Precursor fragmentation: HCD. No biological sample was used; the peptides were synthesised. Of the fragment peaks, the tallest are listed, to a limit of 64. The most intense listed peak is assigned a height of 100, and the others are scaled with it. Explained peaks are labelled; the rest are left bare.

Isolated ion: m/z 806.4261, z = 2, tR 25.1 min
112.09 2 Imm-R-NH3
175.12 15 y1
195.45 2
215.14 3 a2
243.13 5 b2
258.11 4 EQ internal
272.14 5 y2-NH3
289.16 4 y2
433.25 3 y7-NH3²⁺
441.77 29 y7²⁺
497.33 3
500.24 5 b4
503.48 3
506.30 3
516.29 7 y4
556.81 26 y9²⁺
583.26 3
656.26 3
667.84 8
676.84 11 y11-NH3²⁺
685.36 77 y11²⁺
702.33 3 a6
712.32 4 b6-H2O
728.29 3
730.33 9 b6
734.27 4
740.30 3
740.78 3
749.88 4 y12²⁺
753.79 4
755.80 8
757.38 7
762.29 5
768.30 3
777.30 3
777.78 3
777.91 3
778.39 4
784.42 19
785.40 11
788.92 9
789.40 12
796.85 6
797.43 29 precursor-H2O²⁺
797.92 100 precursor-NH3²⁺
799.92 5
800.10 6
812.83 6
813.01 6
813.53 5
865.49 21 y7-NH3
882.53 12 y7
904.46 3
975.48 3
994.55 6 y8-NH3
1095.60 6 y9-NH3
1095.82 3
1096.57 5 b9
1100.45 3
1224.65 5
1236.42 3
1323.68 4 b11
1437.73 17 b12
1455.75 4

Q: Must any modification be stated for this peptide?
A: Nope.

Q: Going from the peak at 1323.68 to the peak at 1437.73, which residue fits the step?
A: The observed gap, 114.05, agrees with the residue mass of asparagine (N), 114.04.

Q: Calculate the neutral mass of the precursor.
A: With 1.00728 as the proton mass, (m/z − 1.00728) × 2 = 1610.838 Da.

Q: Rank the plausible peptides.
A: LEQETEPLRNINR
Probability: 0.99

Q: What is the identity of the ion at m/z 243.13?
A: m/z 243.13 is assigned as b2, that is, the first 2 residues (LE), charge 1+.

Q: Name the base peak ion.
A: At m/z 797.92 the ion is precursor-NH3²⁺, which denotes the whole peptide after loss of ammonia.

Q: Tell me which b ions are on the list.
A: b2, b4, b6, b9, b11 and b12.

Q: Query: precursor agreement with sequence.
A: The calculated m/z is 806.4261, so the error is 0.0 ppm.